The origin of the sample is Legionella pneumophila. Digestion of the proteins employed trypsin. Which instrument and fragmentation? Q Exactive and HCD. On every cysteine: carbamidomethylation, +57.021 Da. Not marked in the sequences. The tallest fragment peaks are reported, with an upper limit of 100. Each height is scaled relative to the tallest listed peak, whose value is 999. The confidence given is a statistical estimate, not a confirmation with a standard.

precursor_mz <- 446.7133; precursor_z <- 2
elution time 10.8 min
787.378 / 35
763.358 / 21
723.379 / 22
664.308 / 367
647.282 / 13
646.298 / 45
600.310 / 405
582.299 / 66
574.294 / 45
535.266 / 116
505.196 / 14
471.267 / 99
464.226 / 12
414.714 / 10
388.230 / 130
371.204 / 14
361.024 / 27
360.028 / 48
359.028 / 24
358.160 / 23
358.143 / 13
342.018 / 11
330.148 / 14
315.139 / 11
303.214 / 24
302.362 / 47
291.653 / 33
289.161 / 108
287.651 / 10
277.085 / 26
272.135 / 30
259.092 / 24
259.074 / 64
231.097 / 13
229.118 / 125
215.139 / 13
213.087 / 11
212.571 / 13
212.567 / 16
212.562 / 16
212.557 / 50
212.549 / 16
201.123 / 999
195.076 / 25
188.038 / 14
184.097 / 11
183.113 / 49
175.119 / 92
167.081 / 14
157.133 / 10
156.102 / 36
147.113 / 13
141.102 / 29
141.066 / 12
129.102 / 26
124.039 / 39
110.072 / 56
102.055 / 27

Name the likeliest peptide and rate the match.
DIEM[+15.9949]VNR
Conf.: near certain

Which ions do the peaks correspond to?
| m/z | ion |
|---|---|
| 175.119 | y1 |
| 289.161 | y2 |
| 388.230 | y3 |
| 535.266 | y4 |
| 664.308 | y5 |
| 229.118 | b2 |
| 358.160 | b3 |
| 505.196 | b4 |
| 272.135 | y2-NH3 |
| 371.204 | y3-NH3 |
| 471.267 | y4-CH4SO |
| 600.310 | y5-CH4SO |
| 646.298 | y5-H2O |
| 647.282 | y5-NH3 |
| 201.123 | a2 |
| 414.714 | parent-CH4SO++ |
| 259.074 | int. EM[+15.9949]-H2O |
| 277.085 | int. EM[+15.9949] |
| 102.055 | immonium E |

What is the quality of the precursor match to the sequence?
We calculate m/z 446.7133, so the error is 0.0 ppm.

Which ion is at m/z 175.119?
m/z 175.119, ion y1, the last residue (R), charge 1+.